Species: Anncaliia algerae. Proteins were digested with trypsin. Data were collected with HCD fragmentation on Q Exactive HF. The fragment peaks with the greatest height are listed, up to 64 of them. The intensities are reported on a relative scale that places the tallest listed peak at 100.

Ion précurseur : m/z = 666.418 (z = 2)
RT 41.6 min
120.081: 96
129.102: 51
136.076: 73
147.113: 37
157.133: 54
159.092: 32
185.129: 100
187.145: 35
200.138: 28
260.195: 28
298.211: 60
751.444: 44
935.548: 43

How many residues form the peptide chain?
The peptide has 12 residues.

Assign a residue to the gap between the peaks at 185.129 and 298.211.
Here the gap is 113.082, a match for leucine or isoleucine (L/I) with its residue mass of 113.084.

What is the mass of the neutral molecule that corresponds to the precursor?
1330.821 Da = 2 × (m/z − 1.00728).

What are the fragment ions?
m/z 129.102: y1-18
m/z 136.076: Y immonium
m/z 147.113: y1
m/z 157.133: a2
m/z 185.129: b2
m/z 260.195: y2
m/z 298.211: b3
m/z 751.444: y6
m/z 935.548: y8

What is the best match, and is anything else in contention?
ALIVALYQSLIK
How sure: 99%

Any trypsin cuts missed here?
No.

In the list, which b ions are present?
b2 and b3.

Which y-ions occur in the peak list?
y1, y2, y6 and y8.

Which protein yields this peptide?
RRM domain-containing protein (H312_03326, A0A059EWI9), residues 140 to 151.